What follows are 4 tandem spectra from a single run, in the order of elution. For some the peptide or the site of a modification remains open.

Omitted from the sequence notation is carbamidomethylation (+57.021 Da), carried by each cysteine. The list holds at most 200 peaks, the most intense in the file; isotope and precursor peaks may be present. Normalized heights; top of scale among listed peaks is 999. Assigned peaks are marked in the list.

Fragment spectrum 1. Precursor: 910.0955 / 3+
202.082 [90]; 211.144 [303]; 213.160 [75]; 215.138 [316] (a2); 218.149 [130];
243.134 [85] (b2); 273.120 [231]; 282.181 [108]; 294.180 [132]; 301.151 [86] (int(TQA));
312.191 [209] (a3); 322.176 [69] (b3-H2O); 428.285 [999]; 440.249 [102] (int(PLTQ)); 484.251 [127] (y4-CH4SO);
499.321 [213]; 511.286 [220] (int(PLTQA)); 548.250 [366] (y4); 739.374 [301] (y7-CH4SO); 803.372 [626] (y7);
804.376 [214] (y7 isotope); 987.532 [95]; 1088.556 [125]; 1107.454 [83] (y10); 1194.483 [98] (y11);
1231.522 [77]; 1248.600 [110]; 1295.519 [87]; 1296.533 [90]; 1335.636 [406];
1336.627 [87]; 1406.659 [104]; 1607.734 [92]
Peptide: ELPLTQAPSAHSSITSGSCPGTPEM[Oxidation]R picked at isotope +1
Reliability: uncertain, 55%
Also possible: ELPLTQAPSAHSSITSGSCPGTP[Oxidation]EMR picked at isotope +1 (outside chance, 5%)
Positional isomers that this scan does not fully resolve.

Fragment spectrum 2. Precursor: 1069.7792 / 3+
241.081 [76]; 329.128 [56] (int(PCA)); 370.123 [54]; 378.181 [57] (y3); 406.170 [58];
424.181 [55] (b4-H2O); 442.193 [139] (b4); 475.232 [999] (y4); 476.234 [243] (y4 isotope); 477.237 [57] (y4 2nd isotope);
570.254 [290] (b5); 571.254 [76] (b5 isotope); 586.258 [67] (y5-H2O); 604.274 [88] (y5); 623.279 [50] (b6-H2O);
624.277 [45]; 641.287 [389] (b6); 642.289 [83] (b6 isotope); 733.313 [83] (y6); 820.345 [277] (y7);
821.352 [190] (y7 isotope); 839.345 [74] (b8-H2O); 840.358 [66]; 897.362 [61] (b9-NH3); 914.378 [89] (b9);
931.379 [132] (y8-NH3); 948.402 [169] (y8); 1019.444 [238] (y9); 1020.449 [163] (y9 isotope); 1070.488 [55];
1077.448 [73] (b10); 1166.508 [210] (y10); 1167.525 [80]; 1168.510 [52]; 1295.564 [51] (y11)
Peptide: [Delta:H(2)C(2)]-EGTQQASEGYFSQSQEEEFAQSEEPCAK
Reliability: probable, 90%
Also possible: none
Precursor error: -3.1 ppm | Bond coverage: 14 of 27 | Organism: Mus musculus

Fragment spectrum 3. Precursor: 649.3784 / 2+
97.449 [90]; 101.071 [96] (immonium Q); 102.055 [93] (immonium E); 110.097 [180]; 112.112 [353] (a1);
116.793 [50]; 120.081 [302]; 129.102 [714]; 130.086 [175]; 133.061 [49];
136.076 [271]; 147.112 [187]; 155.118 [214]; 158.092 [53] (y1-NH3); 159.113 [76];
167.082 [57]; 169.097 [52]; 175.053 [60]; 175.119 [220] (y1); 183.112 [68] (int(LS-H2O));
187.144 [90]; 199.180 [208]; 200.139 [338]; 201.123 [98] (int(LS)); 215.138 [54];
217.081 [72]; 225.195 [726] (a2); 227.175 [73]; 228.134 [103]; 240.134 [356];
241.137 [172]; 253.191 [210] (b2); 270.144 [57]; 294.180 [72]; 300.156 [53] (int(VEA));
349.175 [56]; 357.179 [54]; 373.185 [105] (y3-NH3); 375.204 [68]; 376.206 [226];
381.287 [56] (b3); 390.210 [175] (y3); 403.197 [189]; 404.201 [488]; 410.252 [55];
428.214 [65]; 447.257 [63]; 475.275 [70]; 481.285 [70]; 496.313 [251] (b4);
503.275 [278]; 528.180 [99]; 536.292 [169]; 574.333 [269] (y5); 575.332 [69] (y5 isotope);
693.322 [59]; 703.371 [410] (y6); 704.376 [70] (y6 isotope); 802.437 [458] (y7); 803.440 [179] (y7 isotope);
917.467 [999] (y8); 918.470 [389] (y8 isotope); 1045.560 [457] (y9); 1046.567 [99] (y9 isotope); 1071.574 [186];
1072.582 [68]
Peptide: [Delta:H(2)C(2)]-LLKDVEALSQR
Reliability: uncertain, 60%
Also possible: none

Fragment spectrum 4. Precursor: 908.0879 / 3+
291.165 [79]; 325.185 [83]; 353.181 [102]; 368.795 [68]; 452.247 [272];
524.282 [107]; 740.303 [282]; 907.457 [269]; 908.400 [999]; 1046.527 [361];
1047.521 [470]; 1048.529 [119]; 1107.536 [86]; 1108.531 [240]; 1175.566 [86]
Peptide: unidentified

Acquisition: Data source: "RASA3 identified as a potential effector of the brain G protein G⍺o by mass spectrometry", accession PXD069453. Taxonomy: Mus musculus. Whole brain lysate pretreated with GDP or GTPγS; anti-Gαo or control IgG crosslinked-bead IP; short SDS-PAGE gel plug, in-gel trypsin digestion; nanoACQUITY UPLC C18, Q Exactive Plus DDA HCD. Sample details: material: whole brain lysate immunoprecipitate; treatment: control IgG IP; extract: gel plug in-gel tryptic digest. Proteins were proteolysed with trypsin. Which instrument? Q Exactive Plus.